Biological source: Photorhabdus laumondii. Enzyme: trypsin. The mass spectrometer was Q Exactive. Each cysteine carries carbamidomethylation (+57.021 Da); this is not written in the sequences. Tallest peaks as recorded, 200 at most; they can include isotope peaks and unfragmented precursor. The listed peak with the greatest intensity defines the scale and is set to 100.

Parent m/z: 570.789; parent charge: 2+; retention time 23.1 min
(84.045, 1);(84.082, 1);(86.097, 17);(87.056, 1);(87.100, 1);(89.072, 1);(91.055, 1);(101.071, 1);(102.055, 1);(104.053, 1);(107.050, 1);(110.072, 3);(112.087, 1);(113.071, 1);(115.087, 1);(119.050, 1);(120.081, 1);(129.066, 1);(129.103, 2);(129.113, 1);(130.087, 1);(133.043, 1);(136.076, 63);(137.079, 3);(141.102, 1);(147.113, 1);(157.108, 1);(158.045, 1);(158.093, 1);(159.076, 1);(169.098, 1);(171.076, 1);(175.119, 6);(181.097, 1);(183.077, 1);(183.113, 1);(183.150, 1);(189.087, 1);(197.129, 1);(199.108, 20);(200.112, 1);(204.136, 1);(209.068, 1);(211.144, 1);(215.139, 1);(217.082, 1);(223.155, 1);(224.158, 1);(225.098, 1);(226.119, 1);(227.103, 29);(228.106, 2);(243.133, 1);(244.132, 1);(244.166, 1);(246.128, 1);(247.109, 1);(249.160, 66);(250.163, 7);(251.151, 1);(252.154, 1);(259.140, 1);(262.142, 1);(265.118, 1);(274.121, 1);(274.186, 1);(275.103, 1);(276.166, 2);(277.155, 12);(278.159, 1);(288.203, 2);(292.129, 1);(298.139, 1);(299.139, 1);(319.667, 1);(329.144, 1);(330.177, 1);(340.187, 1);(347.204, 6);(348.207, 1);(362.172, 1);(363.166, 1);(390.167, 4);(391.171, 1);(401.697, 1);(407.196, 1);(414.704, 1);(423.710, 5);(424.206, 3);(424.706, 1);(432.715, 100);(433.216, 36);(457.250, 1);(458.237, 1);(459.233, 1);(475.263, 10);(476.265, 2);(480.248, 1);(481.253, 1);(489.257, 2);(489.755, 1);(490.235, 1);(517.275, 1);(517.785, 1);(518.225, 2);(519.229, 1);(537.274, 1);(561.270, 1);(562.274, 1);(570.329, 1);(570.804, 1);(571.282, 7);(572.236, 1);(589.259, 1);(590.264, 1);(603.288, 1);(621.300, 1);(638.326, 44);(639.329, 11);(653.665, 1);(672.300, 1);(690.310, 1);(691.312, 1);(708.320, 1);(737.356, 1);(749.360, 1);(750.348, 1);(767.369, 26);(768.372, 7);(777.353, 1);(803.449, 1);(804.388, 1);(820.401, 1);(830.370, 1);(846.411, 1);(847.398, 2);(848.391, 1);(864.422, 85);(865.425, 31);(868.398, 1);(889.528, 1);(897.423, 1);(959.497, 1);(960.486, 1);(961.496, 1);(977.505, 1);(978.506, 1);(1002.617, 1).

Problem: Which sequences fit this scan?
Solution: YLPEYQATR [99%]

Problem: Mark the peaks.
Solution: y(7)++ (432.715); y(7) (864.422); a(2) (249.160); Imm-Y (136.076); y(5) (638.326); y(7)++ iso1 (433.216); y(7) iso1 (865.425); int(PE) (227.103); y(6) (767.369); int(PE-CO) (199.108); Imm-L/I (86.097); b(2) (277.155); y(5) iso1 (639.329); y(4) (475.263); y(6) iso1 (768.372); a(2) iso1 (250.163); y(3) (347.204); y(1) (175.119); y(7)-H2O++ (423.710); int(PEY) (390.167); Imm-Y iso1 (137.079); y(7)-NH3++ (424.206); b(7)-H2O (847.398); y(2) (276.166); int(PEYQ) (518.225); int(PE) iso1 (228.106); y(8)++ (489.257); y(4) iso1 (476.265); b(2) iso1 (278.159); int(PE-CO) iso1 (200.112); y(6)-H2O (749.360); y(5)-NH3 (621.300); int(PEYQA) (589.259); y(4)-NH3 (458.237); y(7)-H2O (846.411); y(5)++ (319.667); y(8)++ iso1 (489.755); y(1)-NH3 (158.093); int(YQ) (292.129); Imm-E-H2O (84.045); b(7)-NH3 (848.391); b(6)-NH3 (777.353); Imm-E (102.055); Imm-Q (101.071); Imm-L/I iso1 (87.100); y(6)-NH3 (750.348); y(8) (977.505); y(3) iso1 (348.207); int(PEY) iso1 (391.171); Imm-R-NH3 (112.087); int(PEYQAT) (690.310); y(8)-H2O (959.497); y(3)-NH3 (330.177); y(4)-H2O (457.250); int(LP-CO) (183.150); y(7)-NH3++ iso1 (424.706); int(YQA) (363.166); int(LP) (211.144); prec-NH3++ (562.274); int(PEYQ) iso1 (519.229); y(8) iso1 (978.506); y(8)-H2O++ (480.248); y(8)-NH3 (960.486); Imm-R (129.113); int(PEYQAT) iso1 (691.312); int(PEYQA) iso1 (590.264); y(4)-NH3 iso1 (459.233); int(LPE) (340.187); y(1)-H2O (157.108)

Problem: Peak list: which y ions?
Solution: y1, y2, y3, y4, y5, y6, y7 and y8.

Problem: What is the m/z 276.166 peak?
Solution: m/z 276.166, ion y(2), the last 2 residues (TR), charge 1+.